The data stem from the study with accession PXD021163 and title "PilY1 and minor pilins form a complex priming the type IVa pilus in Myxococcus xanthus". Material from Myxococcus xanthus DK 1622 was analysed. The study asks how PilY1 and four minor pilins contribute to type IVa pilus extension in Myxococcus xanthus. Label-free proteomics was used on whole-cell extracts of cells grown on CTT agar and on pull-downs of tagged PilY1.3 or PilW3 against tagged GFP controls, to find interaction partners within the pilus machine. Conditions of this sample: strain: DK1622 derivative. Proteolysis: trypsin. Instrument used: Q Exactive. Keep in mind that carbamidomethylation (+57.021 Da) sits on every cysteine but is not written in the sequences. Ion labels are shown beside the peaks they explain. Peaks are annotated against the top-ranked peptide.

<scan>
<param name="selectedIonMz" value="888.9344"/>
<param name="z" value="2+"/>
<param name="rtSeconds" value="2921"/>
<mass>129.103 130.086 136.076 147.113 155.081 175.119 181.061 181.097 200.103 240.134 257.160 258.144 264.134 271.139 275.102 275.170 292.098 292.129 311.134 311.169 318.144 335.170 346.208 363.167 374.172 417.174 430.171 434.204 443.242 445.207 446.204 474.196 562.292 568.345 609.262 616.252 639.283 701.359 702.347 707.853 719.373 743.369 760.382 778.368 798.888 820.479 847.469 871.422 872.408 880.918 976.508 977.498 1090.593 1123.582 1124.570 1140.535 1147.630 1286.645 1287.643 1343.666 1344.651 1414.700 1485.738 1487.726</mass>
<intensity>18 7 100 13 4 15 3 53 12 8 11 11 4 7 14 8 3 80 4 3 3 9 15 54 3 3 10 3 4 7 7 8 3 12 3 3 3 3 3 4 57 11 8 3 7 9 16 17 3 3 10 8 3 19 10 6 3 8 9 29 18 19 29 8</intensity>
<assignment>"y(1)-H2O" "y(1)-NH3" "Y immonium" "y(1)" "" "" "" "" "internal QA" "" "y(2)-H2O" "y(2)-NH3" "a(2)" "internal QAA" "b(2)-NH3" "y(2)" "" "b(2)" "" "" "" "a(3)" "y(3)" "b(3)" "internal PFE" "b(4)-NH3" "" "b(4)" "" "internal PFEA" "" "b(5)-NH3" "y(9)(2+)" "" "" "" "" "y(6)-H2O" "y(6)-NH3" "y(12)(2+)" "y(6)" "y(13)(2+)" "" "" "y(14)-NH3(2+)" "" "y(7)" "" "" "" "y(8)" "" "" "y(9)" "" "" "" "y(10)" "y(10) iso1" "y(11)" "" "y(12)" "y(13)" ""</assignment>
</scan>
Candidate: YQAAGYFEKPFEAQK (99%)
Molecular formula: C84H117N19O24; Theoretical neutral mass: 1775.8519 Da; Explained intensity: 72%; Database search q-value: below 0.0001; Organism: Myxococcus xanthus; Precursor neutral mass: 1775.854 Da